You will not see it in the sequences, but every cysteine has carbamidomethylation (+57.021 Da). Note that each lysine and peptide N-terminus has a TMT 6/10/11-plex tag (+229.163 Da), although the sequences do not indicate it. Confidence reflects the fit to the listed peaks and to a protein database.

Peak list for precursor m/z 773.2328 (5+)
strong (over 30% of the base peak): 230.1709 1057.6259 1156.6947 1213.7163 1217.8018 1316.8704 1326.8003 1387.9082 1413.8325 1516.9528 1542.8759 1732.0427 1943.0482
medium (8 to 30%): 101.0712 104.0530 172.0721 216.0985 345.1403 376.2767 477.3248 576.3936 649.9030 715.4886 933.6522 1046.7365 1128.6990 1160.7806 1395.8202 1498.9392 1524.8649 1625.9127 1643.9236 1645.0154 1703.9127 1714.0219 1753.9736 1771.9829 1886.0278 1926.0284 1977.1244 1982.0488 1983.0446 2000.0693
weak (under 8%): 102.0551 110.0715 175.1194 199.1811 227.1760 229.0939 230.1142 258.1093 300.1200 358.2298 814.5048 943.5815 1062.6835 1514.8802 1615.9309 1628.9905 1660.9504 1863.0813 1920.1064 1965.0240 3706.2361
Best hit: QKPMNVGLSETQNGGMSQEAVGNIKVTK
Assignment confidence: 99%
Other possibilities: none
PTMs: only the fixed ones | Monoisotopic mass: 3861.1264 Da | Error: +0.3 ppm | Bonds covered: 26 of 27 | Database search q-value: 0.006 | Protein match: ATP-dependent RNA helicase DDX18 (DDX18, Q9NVP1) | Protein's organism: Homo sapiens | Observed mass: 3861.128 Da | Residues whose order the peaks leave open: P3-M4
Annotated peaks: 101.07 = immonium Q, 102.06 = immonium E, 104.05 = immonium M, 172.07 = NG internal, 216.10 = SQ internal, 229.09 = NGG internal, 230.11 = TQ internal, 230.17 = intact tag, 258.11 = QE internal, 345.14 = SQE internal, 358.23 = b1, 376.28 = y1, 477.32 = y2, 576.39 = y3, 715.49 = b2, 933.65 = y4, 943.58 = b4, 1046.74 = y5, 1057.63 = b5, 1128.70 = a6, 1156.69 = b6, 1160.78 = y6, 1213.72 = b7, 1217.80 = y7, 1316.87 = y8, 1326.80 = b8, 1387.91 = y9, 1395.82 = b9-H2O, 1413.83 = b9, 1498.94 = y10-H2O, 1514.88 = a10, 1516.95 = y10, 1524.86 = b10-H2O, 1542.88 = b10, 1615.93 = a11, 1625.91 = b11-H2O, 1643.92 = b11, 1645.02 = y11, 1714.02 = y12-H2O, 1732.04 = y12, 1753.97 = b12-H2O, 1771.98 = b12, 1863.08 = y13, 1886.03 = b13, 1920.11 = y14, 1926.03 = b14-NH3, 1943.05 = b14, 1977.12 = y15, 1982.05 = b15-H2O, 1983.04 = b15-NH3, 2000.07 = b15

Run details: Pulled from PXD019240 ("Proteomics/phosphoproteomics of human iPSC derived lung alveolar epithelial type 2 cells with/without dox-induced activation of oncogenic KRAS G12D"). Sampled organism(s): Homo sapiens. Conditions of this sample: strain: iPSC line with NKX2-1 GFP and SFTPC tdTomato reporters; material: iPSC-derived alveolar epithelial type 2 cells; genotype: doxycycline-inducible KRAS G12D in AAVS1; extract: whole proteome; tmt mix: doxycycline vs vehicle. The sample was digested using trypsin. Acquisition instrument: Q Exactive HF-X. The software merged each recognised isotope cluster into one peak at charge 1.